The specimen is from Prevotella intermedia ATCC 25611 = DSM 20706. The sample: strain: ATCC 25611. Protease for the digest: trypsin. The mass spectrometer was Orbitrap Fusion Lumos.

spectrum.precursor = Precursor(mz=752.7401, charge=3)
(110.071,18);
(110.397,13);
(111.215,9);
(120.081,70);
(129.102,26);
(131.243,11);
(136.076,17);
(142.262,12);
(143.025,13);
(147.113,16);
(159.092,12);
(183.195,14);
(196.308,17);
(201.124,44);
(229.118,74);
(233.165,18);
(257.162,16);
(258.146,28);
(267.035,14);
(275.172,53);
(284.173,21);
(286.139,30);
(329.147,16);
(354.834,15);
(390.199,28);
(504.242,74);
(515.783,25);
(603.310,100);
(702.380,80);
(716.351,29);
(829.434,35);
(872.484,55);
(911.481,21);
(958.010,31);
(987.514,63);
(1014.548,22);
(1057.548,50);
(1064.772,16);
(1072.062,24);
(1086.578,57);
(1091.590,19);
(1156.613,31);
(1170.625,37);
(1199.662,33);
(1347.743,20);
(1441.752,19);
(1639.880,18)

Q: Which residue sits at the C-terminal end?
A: Lysine, written K.

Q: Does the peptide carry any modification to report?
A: None.

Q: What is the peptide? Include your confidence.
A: IDLGFLNHFIVDGLVVNDQK
Probability: 0.99

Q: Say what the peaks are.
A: 110.071 immonium H, 120.081 immonium F, 129.102 y1-H2O, 147.113 y1, 201.124 a2, 229.118 b2, 257.162 y2-H2O, 258.146 y2-NH3, 275.172 y2, 286.139 internal DLG, 329.147 internal VND, 390.199 y3, 504.242 y4, 603.310 y5, 702.380 y6, 872.484 y8, 958.010 y17++, 987.514 y9, 1014.548 y18++, 1057.548 b9, 1072.062 y19++, 1086.578 y10, 1170.625 b10, 1199.662 y11, 1441.752 b13

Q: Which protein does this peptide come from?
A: DUF490 domain-containing protein (CTM58_12605, A0A2M8TRI5), residues 67 to 86 (not unique: other genes encoding it, 12).

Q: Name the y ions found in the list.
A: y1, y2, y3, y4, y5, y6, y8, y9, y10, y11, y17, y18 and y19.